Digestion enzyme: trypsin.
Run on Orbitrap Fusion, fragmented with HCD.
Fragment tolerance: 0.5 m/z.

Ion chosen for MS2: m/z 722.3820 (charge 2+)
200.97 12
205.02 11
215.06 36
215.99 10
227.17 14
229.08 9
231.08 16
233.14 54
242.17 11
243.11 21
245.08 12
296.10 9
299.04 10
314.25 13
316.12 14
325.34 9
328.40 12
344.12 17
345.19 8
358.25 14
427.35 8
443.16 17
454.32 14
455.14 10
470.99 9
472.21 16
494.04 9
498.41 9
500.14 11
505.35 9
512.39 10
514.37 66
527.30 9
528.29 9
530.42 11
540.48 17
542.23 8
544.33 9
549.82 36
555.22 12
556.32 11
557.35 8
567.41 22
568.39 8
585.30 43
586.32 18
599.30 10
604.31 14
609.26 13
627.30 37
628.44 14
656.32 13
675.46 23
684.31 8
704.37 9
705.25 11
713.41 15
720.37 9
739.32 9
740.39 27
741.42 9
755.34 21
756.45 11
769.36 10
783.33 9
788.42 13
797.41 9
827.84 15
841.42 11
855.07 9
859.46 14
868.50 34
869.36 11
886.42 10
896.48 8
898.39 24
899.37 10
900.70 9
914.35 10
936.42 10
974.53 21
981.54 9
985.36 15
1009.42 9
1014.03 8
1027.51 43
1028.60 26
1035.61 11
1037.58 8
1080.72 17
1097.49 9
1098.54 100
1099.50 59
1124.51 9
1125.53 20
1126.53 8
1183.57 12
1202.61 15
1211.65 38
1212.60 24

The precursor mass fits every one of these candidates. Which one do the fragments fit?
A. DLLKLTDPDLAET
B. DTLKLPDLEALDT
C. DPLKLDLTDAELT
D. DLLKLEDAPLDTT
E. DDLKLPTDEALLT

Selected: E, DDLKLPTDEALLT.

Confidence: 0.99
Peak annotations:
- 233.14: y2+
- 859.46: y8+
- 231.08: b2+
- 344.12: b3+
- 472.21: b4+
- 585.30: b5+
- 783.33: b7+
- 898.39: b8+
- 1027.51: b9+
- 514.37: b9++
- 1098.54: b10+
- 549.82: b10++
- 1211.65: b11+
- 528.29: y5-H2O+
- 841.42: y8-H2O+
- 316.12: a3+
- 713.41: precursor-H2O++
- 586.32: b5+ isotope
- 899.37: b8+ isotope
- 1028.60: b9+ isotope
- 1099.50: b10+ isotope
- 1212.60: b11+ isotope